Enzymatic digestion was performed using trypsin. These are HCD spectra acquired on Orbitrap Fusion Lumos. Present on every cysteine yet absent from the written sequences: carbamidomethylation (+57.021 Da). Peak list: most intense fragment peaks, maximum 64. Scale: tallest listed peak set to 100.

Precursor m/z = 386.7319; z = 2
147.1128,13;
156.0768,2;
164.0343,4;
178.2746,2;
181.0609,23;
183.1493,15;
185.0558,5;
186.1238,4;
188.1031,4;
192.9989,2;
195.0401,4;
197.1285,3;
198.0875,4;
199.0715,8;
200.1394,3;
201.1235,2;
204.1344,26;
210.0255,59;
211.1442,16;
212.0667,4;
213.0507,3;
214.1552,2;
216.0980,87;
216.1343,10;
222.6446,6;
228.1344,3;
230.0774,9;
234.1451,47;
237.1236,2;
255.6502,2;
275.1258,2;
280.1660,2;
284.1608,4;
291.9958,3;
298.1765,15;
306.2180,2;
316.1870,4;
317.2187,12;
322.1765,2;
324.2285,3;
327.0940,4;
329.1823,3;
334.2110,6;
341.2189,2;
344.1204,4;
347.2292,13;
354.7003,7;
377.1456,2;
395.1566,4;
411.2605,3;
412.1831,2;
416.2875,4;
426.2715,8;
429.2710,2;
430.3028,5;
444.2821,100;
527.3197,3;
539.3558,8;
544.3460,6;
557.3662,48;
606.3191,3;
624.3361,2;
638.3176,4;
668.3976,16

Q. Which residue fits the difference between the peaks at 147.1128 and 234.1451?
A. The gap equals 87.0323 and corresponds to serine (S), which has a residue mass of 87.0320.

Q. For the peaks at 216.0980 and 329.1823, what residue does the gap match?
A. A difference of 113.0843 is observed; it matches leucine or isoleucine (L/I), residue mass 113.0841.

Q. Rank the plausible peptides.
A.
  SQIPLSK (confident)

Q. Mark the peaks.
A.
y4 444.28
b2 216.10
y5 557.37
y2 234.15
y6-NH3 668.40
int. IP 211.14
int. IP-CO 183.15
int. PLS 298.18
y1 147.11
y3 347.23
y2-H2O 216.13
b2-NH3 199.07
y5-H2O 539.36
y4-H2O 426.27
y4²⁺ 222.64
y6-H2O²⁺ 334.21
a2 188.10
b2-H2O 198.09
int. IPL 324.23
b3 329.18
int. IPLS 411.26
int. PLS-H2O 280.17
int. LS 201.12
Probably mixed in: DNNLLGK (2+), giving y2 204.13, b2 230.08, y3 317.22, b3 344.12, y4 430.30, y5 544.35